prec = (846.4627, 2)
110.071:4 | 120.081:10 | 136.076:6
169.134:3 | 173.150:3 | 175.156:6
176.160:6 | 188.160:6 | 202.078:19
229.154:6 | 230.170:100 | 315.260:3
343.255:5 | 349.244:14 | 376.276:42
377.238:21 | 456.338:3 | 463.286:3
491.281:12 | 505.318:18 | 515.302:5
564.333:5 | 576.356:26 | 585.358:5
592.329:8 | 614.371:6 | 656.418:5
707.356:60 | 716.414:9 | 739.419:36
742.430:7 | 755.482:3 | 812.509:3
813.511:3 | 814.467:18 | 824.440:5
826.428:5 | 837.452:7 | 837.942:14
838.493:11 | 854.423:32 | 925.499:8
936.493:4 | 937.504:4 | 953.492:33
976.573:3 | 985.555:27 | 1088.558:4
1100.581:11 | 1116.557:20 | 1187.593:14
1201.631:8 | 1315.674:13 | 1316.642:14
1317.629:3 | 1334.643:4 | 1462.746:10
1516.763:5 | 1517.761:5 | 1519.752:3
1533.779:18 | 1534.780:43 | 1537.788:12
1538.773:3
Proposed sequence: [+229.1629]-FNTDFVYAEK[+229.1629]
Assignment confidence: highly likely, 90%
Mods: a TMT 6/10/11-plex tag on the N-terminus and a TMT 6/10/11-plex tag on K10
Calculated mass: 1690.8972 Da
Mass error: +8.1 ppm
Bonds covered: 9 of 9
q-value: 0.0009
Order not shown by the fragments: none
Labelled peaks: 230.170 (tag ion), 707.356 (b4), 376.276 (y1), 739.419 (y4), 953.492 (b6), 854.423 (b5), 985.555 (y6), 576.356 (y3), 377.238 (b1), 1116.557 (b7), 505.318 (y2), 837.942 (precursor-NH3(2+)), 1316.642 (b9), 349.244 (a1), 1187.593 (b8), 1315.674 (y9), 491.281 (b2), 838.493 (y5), 1100.581 (y7), 120.081 (imm. F), 1201.631 (y8), 925.499 (a6), 592.329 (b3), 837.452 (precursor-H2O(2+)), 136.076 (imm. Y), 826.428 (a5), 564.333 (a3), 1088.558 (a7), 463.286 (a2)

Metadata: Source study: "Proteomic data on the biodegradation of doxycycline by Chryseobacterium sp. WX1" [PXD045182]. This sample is of Chryseobacterium sp. P567 origin. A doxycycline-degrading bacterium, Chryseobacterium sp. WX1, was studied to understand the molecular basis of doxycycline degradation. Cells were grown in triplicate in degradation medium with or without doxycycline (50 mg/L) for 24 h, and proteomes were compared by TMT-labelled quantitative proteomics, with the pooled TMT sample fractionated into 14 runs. Sample details: strain: WX1; material: cells; time: 24 h; medium: doxycycline degradation medium. Enzymatic digestion was performed using trypsin. Acquisition details: instrument Orbitrap Exploris 480, fragmentation HCD.